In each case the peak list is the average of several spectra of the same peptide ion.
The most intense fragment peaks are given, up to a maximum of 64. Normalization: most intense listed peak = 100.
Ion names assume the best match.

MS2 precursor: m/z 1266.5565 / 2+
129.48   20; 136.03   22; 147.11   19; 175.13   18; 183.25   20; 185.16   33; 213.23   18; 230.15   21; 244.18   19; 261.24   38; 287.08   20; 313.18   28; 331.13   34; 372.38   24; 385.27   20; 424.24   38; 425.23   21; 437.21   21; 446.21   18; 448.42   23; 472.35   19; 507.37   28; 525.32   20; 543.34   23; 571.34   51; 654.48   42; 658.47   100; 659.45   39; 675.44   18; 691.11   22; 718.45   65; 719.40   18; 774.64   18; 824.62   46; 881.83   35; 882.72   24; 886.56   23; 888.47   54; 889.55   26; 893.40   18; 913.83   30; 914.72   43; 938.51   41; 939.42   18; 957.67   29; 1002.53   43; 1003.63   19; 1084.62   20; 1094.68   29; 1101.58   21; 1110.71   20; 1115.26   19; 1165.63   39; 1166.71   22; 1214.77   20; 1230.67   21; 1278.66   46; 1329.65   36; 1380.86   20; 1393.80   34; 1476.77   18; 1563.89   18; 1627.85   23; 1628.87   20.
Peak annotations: [(718.45, "y5"), (888.47, "y7"), (571.34, "y4"), (1278.66, "y10"), (1002.53, "y8"), (1165.63, "y9"), (261.24, "y2"), (424.24, "y3"), (1393.80, "y11"), (185.16, "a2"), (889.55, "y7 isotope"), (1627.85, "y13"), (543.34, "b5"), (1166.71, "y9 isotope"), (136.03, "imm Y"), (1628.87, "y13 isotope"), (525.32, "b5-H2O"), (147.11, "y1"), (1003.63, "y8 isotope"), (244.18, "y2-NH3"), (675.44, "a6"), (719.40, "y5 isotope"), (213.23, "b2")]
Proposed peptide: LVDNTC[Carbamidomethyl]SDSFDLYNGLFM[Oxidation]YNK [secure]
Cleavages seen: 13 of 20; Order taken from the database: L1-V2, D3-T5, C6-D8, S9-F10, G15-L16

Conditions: This sample is of Zea mays origin. Fragmentation: HCD. Fragment m/z values are accurate only to about 0.5.